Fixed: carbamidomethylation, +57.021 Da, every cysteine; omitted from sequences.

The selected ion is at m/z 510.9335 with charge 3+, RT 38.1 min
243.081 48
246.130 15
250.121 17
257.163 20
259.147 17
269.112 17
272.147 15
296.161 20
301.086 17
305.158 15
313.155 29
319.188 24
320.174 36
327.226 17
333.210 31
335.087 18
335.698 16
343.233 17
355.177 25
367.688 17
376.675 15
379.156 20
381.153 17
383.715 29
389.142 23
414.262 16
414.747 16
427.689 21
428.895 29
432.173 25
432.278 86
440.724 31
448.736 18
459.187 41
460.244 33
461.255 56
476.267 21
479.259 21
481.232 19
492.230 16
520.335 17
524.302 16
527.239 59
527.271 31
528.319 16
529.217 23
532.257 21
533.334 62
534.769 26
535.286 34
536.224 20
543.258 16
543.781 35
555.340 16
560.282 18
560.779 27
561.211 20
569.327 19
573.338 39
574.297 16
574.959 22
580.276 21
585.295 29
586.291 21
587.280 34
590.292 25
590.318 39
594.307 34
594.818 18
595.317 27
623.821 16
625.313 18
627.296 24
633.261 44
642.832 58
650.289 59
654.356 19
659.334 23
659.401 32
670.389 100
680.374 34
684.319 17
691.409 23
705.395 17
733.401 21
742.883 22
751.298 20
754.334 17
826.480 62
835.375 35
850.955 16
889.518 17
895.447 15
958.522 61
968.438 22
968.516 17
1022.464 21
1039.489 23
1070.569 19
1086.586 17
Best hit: FVPTEMGVHTVSVK (0.99)
Theoretical neutral mass: 1529.7912 Da | Mass error: -8.2 ppm | Observed mass: 1529.779 Da | Residues whose order the peaks leave open: F1-V2, G7-V8, S12-K14
Fragment matches:
m/z 333.210: y(3)
m/z 432.278: y(4)
m/z 533.334: y(5)
m/z 670.389: y(6)
m/z 335.698: y(6) 2+
m/z 826.480: y(8)
m/z 479.259: y(9) 2+
m/z 543.781: y(10) 2+
m/z 594.307: y(11) 2+
m/z 642.832: y(12) 2+
m/z 574.297: b(5)
m/z 534.769: y(10)-H2O 2+
m/z 585.295: y(11)-H2O 2+
m/z 459.187: PTEM internal

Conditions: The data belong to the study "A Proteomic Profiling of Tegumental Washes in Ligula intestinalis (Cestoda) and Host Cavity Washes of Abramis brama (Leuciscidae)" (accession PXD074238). Recorded for this sample: extract: PBS wash with protease inhibitors. The proteins were cleaved with trypsin. The measurements were made on timsTOF Pro.